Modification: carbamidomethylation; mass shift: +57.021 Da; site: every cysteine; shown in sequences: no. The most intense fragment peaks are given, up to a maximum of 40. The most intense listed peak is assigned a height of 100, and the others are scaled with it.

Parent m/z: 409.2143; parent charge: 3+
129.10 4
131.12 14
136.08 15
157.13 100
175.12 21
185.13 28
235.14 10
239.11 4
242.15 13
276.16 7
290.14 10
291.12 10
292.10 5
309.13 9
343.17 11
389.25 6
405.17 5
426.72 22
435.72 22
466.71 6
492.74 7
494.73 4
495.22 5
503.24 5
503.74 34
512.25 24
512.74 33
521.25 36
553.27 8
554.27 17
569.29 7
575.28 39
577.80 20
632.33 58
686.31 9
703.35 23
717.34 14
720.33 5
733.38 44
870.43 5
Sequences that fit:
1. ALGNHTGGEITR, very strong, 99%
Calculated mass: 1224.6211 Da
Explained intensity: 63%
Species: Caenorhabditis elegans
Stretches of unproven order: G7-E9, I10-T11
Labelled peaks:
129.10 4 n/a
131.12 14 n/a
136.08 15 n/a
157.13 100 a2
175.12 21 y1
185.13 28 b2
235.14 10 n/a
239.11 4 int(HT)
242.15 13 b3
276.16 7 n/a
290.14 10 n/a
291.12 10 n/a
292.10 5 n/a
309.13 9 int(GNH)
343.17 11 n/a
389.25 6 y3
405.17 5 n/a
426.72 22 y8-H2O^2+
435.72 22 y8^2+
466.71 6 n/a
492.74 7 y9^2+
494.73 4 n/a
495.22 5 n/a
503.24 5 n/a
503.74 34 n/a
512.25 24 y10-H2O^2+
512.74 33 y10-NH3^2+
521.25 36 y10^2+
553.27 8 n/a
554.27 17 n/a
569.29 7 n/a
575.28 39 n/a
577.80 20 y11^2+
632.33 58 y6
686.31 9 n/a
703.35 23 n/a
717.34 14 n/a
720.33 5 n/a
733.38 44 y7
870.43 5 y8

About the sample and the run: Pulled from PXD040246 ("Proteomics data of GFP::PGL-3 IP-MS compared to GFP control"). Source species: Caenorhabditis elegans. Recorded for this sample: material: embryos; treatment: heat stress (26 °C); extract: GFP-Trap immunoprecipitation. Proteolysis was carried out with trypsin. Instrument: Orbitrap Exploris 480 (fragmentation by HCD).